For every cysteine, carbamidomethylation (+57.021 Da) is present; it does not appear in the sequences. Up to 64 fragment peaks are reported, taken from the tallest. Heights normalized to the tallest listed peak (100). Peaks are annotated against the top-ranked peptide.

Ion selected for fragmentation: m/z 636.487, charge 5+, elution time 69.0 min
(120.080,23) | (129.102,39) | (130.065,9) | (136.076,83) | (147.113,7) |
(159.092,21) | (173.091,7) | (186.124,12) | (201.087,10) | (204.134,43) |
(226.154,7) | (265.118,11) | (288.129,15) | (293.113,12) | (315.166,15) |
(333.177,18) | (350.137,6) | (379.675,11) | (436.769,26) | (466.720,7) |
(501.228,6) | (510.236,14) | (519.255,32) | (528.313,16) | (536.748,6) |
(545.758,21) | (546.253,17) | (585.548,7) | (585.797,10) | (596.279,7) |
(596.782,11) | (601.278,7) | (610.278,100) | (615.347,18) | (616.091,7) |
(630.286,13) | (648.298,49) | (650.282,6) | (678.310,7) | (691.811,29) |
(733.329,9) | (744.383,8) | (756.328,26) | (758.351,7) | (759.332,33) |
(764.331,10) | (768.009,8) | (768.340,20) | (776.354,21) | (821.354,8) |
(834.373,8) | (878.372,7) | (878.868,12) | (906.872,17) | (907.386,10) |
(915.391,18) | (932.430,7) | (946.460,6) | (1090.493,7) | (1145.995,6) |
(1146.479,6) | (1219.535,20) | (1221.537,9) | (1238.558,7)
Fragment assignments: {"y1": 147.113, "y2": 204.134, "y3": 333.177, "y4": 519.255, "y5": 648.298, "y6": 776.354, "y8": 946.460, "y10": 1238.558, "y14 2+": 834.373, "b8": 932.430, "b8 2+": 466.720, "b9 2+": 510.236, "b10": 1090.493, "b10 2+": 545.758, "b11": 1219.535, "b11 2+": 610.278, "b12 2+": 691.811, "b13 2+": 756.328, "b15 2+": 878.372, "b16 2+": 906.872, "y1-H2O": 129.102, "y2-H2O": 186.124, "y3-H2O": 315.166, "y5-H2O": 630.286, "y6-H2O": 758.351, "y6-NH3": 759.332, "y6-H2O 2+": 379.675, "y10-NH3": 1221.537, "b3-H2O": 288.129, "b7-NH3": 768.340, "b9-H2O 2+": 501.228, "b10-H2O 2+": 536.748, "b11-H2O 2+": 601.278, "int. AE-CO": 173.091, "int. AE": 201.087, "int. EY-CO": 265.118, "int. EY": 293.113, "Imm-F": 120.080, "Imm-Y": 136.076, "Imm-W": 159.092, "b15 2+ 13C": 878.868}
First choice: GTFAHRDFSAEYEEDGKYEGLQEWEGK (prob. 99%)
Modifications: none
Molecular formula: C141H196N36O49
Calculated monoisotopic mass: 3177.3952 Da
Cleavages seen: 16 of 26
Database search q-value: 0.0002
From protein: Apolipoprotein B-100 (APOB, P04114)
Location: 3947-3973
Taxon: Homo sapiens
Precursor neutral mass: 3177.399 Da

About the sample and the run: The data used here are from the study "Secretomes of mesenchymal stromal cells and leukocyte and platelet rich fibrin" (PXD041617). Sample species: Homo sapiens. Sample conditions: material: L-PRF conditioned medium; extract: conditioned medium, 3 kDa ultrafiltration. Protein cleavage by trypsin. The peptide ions were fragmented by HCD; the mass spectrometer was LTQ Orbitrap Elite.